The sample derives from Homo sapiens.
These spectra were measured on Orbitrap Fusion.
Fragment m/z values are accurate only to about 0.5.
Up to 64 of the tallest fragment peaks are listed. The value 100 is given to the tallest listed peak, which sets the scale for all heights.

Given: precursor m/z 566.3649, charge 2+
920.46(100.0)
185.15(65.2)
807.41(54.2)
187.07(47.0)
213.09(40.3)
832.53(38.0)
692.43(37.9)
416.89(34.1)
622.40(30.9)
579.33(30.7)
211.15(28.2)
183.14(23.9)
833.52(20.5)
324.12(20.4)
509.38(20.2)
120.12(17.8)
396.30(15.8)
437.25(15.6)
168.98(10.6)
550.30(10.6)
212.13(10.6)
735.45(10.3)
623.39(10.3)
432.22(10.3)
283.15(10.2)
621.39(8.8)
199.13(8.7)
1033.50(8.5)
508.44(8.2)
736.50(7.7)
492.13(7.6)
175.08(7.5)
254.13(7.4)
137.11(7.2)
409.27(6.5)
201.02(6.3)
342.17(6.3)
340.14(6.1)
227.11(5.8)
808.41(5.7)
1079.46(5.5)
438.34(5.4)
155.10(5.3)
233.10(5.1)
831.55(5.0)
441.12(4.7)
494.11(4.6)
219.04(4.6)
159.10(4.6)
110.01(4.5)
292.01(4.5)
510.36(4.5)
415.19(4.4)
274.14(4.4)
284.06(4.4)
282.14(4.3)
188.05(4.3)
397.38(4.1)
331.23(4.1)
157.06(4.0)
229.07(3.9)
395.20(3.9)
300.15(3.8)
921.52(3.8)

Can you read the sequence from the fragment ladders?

The precursor has m/z 566.3649 and charge 2+, which gives a neutral mass of 1130.715 Da.

With water plus a proton (19.018) as the starting point, the y ladder from the C-terminus reads:
y ion 155.10: +136.08 = an open gap
y ion 212.13: +57.03 = G
y ion 283.15: +71.02 = A
y ion 396.30: +113.15 = L/I
y ion 509.38: +113.08 = L/I
y ion 622.40: +113.02 = L/I
y ion 735.45: +113.05 = L/I
y ion 832.53: +97.08 = P
Gap between the last y ion and the whole peptide (MH+): 299.19 = maybe L/I + W; order not shown

b fragments, read from the N-terminus, starting with one proton (1.007):
b ion 187.07: +186.06 = maybe W, or A + D, or E + G, or S + V; order not shown
b ion 300.15: +113.08 = L/I
b ion 623.39: +323.24 = maybe C(+57.02) + Y, or H + W; order not shown
b ion 920.46: +297.07 = maybe C(+57.02) + H; order not shown
Mass difference, last b ion to MH+ minus H2O: 193.25 = an open gap

So far the sequence reads <186.06>LPLLLLAG<136.08>, with masses in place of the unread parts. Each L may be isoleucine.

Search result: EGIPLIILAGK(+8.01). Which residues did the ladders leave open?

Gap 186.06 -> EG (186.064)
Gap 136.08 -> K(+8.01) (136.109)
Calculated mass 1130.715 Da; observed 1130.715 Da.

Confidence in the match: 0.99
Assignments: 137.11 -> y(1)-H2O, 155.10 -> y(1), 159.10 -> a(2), 168.98 -> b(2)-H2O, 187.07 -> b(2), 212.13 -> y(2), 282.14 -> b(3)-H2O, 283.15 -> y(3), 300.15 -> b(3), 396.30 -> y(4), 397.38 -> y(4) isotope, 416.89 -> y(8)^2+, 509.38 -> y(5), 622.40 -> y(6), 623.39 -> b(6), 735.45 -> y(7), 831.55 -> b(8)-H2O, 832.53 -> y(8), 833.52 -> y(8) isotope, 920.46 -> b(9), 921.52 -> b(9) isotope